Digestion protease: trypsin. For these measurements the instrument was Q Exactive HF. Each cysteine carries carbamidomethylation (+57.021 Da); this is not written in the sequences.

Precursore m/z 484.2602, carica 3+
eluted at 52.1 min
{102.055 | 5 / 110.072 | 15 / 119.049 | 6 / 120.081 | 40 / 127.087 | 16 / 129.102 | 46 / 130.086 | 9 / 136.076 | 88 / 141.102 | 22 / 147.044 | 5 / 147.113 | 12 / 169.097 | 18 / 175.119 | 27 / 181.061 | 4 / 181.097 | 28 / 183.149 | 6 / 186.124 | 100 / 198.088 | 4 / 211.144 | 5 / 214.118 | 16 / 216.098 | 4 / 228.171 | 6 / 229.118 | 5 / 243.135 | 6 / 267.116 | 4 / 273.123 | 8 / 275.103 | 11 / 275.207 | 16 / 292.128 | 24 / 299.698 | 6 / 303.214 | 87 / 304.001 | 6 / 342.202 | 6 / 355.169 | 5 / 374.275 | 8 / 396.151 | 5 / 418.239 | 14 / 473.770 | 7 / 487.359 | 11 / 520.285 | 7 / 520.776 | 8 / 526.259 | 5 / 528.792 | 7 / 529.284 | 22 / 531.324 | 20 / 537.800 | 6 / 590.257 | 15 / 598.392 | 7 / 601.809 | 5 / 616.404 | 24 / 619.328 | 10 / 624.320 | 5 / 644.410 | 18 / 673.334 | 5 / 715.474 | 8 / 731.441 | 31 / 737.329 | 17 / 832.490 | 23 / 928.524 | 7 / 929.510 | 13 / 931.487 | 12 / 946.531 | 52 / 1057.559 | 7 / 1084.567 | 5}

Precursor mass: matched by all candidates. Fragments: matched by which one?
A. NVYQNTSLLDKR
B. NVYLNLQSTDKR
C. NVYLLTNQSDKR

Option A. Count of matched b and y ions: 12 for A, 6 for B and 6 for C.

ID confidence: 99%
Peak assignments: {"y1 +R": 175.12, "y2 +K": 303.21, "y3 +D": 418.24, "y4 +L": 531.32, "y5 +L": 644.41, "y6 +S": 731.44, "y7 +T": 832.49, "y8 +N": 946.53, "y8²⁺": 473.77, "y9²⁺ +Q": 537.80, "y10²⁺ +Y": 619.33, "b2 +NV": 214.12, "y8-H2O": 928.52, "y8-NH3": 929.51, "y9-NH3": 1057.56, "y9-H2O²⁺": 528.79, "y9-NH3²⁺": 529.28, "a2": 186.12, "int(NT-H2O)": 198.09, "int(NT)": 216.10, "int(LD)": 229.12, "int(YQ)": 292.13, "int(LLD)": 342.20, "Imm-Y": 136.08}
Probably co-isolated: M(ox)NKAEFVELVKK (3+, m/z 484.60): y1 147.11, y2 275.21, y3 374.28, y4 487.36, b5 590.26, y5 616.40, y6 715.47, b6 737.33